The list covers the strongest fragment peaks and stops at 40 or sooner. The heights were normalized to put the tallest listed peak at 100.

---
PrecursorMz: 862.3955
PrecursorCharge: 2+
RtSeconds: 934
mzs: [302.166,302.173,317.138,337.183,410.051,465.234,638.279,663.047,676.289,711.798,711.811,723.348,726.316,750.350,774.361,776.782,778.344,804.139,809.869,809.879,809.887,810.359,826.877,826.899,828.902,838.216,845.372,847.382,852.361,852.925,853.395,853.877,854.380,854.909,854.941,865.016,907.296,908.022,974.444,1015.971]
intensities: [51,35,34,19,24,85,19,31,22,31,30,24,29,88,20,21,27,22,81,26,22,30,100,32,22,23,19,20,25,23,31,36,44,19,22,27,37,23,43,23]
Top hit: APPASGNQNHPGMYPVS (99%)
Mods: none
Calculated mass: 1722.7784 Da
Explained intensity: 44%
Protein match: Lipoma-preferred partner homolog (Lpp, Q8BFW7)
Taxon: Mus musculus
Fragment ions: 826.877 y16^2+, 750.350 y7, 465.234 y4, 854.380 prec-17^2+ 13C, 974.444 b10, 853.877 prec-17^2+, 302.173 y3, 853.395 prec-18^2+, 711.811 b14^2+, 778.344 y15^2+, 809.879 b16^2+, 723.348 b8, 337.183 b4

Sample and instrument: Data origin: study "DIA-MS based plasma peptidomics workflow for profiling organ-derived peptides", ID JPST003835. The analysed material came from Mus musculus. Sample details: material: kidney; extract: endogenous peptide extract. Data were acquired on peptides that had not been treated with a protease. For these measurements the instrument was timsTOF HT.